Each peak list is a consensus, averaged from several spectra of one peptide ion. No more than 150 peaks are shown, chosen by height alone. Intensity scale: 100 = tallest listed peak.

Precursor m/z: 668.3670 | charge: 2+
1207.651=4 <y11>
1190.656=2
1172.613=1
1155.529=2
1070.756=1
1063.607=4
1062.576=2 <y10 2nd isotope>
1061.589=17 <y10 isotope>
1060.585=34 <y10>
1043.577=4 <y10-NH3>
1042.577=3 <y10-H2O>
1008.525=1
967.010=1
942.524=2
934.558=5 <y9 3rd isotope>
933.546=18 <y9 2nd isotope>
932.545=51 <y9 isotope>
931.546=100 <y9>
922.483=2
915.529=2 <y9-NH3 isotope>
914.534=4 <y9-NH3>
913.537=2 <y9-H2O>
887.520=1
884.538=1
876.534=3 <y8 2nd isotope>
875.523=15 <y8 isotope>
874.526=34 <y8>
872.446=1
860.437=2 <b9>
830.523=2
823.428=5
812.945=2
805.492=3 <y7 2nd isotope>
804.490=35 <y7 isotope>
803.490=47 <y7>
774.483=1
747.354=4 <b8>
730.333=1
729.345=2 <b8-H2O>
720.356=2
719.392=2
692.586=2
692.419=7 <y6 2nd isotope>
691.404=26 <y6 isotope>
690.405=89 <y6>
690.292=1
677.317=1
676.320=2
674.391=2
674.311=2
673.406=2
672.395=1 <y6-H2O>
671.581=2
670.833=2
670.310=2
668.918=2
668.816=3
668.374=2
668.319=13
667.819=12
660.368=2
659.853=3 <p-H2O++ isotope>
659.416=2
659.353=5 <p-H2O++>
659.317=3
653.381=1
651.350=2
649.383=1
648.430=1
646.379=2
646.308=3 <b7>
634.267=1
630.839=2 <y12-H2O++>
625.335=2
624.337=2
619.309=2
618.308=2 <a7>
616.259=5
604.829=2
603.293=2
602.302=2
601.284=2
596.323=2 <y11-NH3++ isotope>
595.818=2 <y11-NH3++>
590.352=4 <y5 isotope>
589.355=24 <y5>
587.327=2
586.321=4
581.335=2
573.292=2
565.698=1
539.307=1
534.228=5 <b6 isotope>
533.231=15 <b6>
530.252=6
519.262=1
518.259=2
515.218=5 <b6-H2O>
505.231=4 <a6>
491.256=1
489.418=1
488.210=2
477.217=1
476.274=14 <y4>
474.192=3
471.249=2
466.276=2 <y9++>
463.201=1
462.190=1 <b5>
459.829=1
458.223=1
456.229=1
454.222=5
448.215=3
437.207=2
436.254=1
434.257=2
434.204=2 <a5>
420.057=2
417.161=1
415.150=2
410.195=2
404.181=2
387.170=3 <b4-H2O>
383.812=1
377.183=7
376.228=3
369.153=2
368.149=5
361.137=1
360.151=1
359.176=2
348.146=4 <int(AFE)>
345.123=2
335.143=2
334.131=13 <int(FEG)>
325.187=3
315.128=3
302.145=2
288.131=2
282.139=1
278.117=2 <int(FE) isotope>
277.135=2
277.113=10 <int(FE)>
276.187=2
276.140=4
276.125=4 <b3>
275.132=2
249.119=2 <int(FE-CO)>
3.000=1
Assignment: GAFEGAITLTSLR [99%]
Modifications: none | Elemental formula: C59H98N16O19 | Monoisotopic mass: 1334.7194 Da | Matched intensity: 74%

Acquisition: The sample was sourced from Zea mays. For these spectra the fragmentation method was CID.